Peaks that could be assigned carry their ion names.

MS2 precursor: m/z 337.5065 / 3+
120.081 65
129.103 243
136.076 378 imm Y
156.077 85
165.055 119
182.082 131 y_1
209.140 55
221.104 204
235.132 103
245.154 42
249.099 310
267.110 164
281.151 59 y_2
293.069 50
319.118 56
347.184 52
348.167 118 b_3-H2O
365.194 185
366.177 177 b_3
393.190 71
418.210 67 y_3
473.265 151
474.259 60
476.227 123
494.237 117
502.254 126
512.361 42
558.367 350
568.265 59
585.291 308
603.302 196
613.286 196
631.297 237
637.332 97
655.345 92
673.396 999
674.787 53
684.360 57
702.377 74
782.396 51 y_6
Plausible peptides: {"VEHVQHVY": "99%"}
Molecular formula: C46H67N13O13
Mass error: -0.5 ppm
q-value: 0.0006
Protein: E3 ubiquitin-protein ligase MYLIP (MYLIP, Q8WY64)
Location: 425-432
Taxon: Homo sapiens
Measured neutral mass: 1009.498 Da
Order not fixed by the main ion series: V1-E2, V4-Q5

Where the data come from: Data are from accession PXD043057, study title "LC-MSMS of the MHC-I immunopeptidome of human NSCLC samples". The sample material stems from Homo sapiens. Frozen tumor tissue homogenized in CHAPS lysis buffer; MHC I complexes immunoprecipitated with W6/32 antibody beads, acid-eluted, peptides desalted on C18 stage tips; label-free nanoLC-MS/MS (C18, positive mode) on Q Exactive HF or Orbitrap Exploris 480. Recorded for this sample: material: lung tumor tissue; clinical group: non-small cell lung carcinoma; extract: MHC class I immunoprecipitation (W6/32), eluted peptides. Peptides analyzed as is, no protease digest.